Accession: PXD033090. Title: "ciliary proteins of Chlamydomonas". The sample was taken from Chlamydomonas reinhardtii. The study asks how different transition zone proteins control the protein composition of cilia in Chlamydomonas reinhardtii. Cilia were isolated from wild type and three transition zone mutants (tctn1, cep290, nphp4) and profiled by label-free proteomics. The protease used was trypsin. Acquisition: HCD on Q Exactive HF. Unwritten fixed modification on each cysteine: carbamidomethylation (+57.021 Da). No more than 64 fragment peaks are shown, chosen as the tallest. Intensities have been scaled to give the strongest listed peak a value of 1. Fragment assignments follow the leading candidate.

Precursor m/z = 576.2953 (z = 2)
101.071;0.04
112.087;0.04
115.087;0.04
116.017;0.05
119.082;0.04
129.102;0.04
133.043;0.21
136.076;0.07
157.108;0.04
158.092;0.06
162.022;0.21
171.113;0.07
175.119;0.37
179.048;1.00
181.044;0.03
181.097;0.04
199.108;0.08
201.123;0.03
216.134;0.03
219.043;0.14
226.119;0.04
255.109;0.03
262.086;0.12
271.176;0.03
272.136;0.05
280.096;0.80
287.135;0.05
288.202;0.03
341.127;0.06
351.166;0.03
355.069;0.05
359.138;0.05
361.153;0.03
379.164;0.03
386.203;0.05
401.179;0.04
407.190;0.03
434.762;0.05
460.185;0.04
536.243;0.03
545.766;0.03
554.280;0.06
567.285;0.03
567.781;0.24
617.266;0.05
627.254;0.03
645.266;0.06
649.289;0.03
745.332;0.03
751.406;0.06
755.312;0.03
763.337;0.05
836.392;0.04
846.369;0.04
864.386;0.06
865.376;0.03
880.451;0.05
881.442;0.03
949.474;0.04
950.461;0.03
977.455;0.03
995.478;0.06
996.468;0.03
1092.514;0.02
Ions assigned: {"y1 +R": 175.119, "y2 +I": 288.202, "y6": 751.406, "y7 +E": 880.451, "y8 +D": 995.478, "b2 +RD": 272.136, "b3 +E": 401.179, "b5 +FT": 649.289, "b6 +N": 763.337, "b7 +T": 864.386, "b8 +I": 977.455, "y1-H2O": 157.108, "y1-NH3": 158.092, "y2-NH3": 271.176, "b2-NH3": 255.109, "b6-H2O": 745.332, "b7-H2O": 846.369, "a7": 836.392, "a8": 949.474, "precursor-H2O²⁺": 567.285, "precursor-NH3²⁺": 567.781, "imm R-NH3": 112.087}
Suggested sequence: RDEFTNTIR, near certain
Mods: none
Explained intensity: 26%
Backbone bonds with an ion: 7 of 8
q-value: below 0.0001
Protein: Uncharacterized protein (CHLRE_10g424250v5, A8ICC1)
Residues: 105-113
Organism: Chlamydomonas reinhardtii
Observed mass: 1150.576 Da
Residues the ladder does not order: F4-T5